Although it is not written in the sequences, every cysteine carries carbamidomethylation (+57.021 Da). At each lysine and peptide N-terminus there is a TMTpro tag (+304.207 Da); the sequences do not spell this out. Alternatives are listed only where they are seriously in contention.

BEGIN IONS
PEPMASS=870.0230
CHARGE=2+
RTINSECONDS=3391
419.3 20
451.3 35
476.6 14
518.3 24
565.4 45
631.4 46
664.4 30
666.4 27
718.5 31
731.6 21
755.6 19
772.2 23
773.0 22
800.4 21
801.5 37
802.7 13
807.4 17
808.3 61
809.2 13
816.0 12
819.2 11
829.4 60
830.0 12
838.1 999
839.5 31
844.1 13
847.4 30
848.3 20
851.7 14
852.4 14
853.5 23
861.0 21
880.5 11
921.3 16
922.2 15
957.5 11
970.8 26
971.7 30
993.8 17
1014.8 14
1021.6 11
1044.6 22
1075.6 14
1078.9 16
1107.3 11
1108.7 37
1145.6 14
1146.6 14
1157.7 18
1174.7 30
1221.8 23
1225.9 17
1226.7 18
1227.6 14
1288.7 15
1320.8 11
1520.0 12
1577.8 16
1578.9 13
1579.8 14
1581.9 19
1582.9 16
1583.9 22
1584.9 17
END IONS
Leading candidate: NVLSM[Oxidation]PIVNK - very likely, 90%
Chemical formula: C65[13C]14H137N15[15N]4O21S
Monoisotopic mass: 1738.0308 Da
Mass error: +0.4 ppm
Intensity explained: 17%
Cleavages seen: 7 of 9
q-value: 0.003
Residues whose order the peaks leave open: M5-I7
Peak identities: 631.4 = b3+ | 565.4 = y2+ | 1108.7 = y7+ | 451.3 = y1+ | 718.5 = b4+ | 1174.7 = b8+ | 847.4 = b5-H2O+ | 664.4 = y3+ | 518.3 = b2+ | 1221.8 = y8+ | 861.0 = prec-H2O++ | 848.3 = b5-H2O+ 13C | 419.3 = b1+ | 1075.6 = b7+

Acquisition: This one is from Homo sapiens. The proteins underwent trypsin digestion. Peptides were fragmented with CID and the spectra were recorded on Orbitrap Eclipse. Fragment m/z values are accurate only to about 0.5.